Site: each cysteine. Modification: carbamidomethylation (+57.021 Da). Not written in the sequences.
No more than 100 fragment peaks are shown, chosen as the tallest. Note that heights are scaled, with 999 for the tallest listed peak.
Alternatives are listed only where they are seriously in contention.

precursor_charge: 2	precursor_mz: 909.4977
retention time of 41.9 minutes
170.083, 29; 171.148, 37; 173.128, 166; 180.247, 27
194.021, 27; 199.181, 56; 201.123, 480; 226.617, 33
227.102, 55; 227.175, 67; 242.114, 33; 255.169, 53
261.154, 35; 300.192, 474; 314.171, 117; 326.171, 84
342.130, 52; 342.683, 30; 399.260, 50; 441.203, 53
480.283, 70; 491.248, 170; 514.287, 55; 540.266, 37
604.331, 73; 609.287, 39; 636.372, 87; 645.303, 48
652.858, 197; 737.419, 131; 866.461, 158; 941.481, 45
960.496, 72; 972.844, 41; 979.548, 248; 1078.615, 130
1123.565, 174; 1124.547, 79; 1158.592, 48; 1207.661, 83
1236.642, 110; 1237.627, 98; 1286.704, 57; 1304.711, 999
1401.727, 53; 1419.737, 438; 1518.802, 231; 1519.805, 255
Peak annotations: 480.283 -> y4, 636.372 -> y6 +GV, 737.419 -> y7 +T, 866.461 -> y8 +E, 979.548 -> y9 +L, 1078.615 -> y10 +V, 1207.661 -> y11 +E, 604.331 -> y11^2, 1304.711 -> y12 +P, 652.858 -> y12^2, 1419.737 -> y13 +D, 1518.802 -> y14 +V, 201.123 -> b2 +SL, 300.192 -> b3 +V, 399.260 -> b4 +V, 514.287 -> b5 +D, 1286.704 -> y12-H2O, 1401.727 -> y13-H2O, 173.128 -> a2, 227.102 -> internal-PE, 314.171 -> internal-VVD, 326.171 -> internal-PEV, 342.130 -> internal-DPE, 1519.805 -> y14+i
Top hit: SLVVDPEVLETGVSFVK
Posterior probability: 99%
Molecular formula: C83H136N18O27; Precursor mass error: -0.8 ppm; Bonds covered: 11 of 16; Measured neutral mass: 1816.981 Da; Order not fixed by the main ion series: S1-L2, G12-V13, S14-K17

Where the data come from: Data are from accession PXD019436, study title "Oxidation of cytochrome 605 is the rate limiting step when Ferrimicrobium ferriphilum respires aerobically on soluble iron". Organism: Ferrimicrobium acidiphilum DSM 19497. Sample conditions: strain: DSM 19497; material: cells. The digesting enzyme was trypsin. Mass spectrometer Orbitrap Fusion, fragmentation HCD.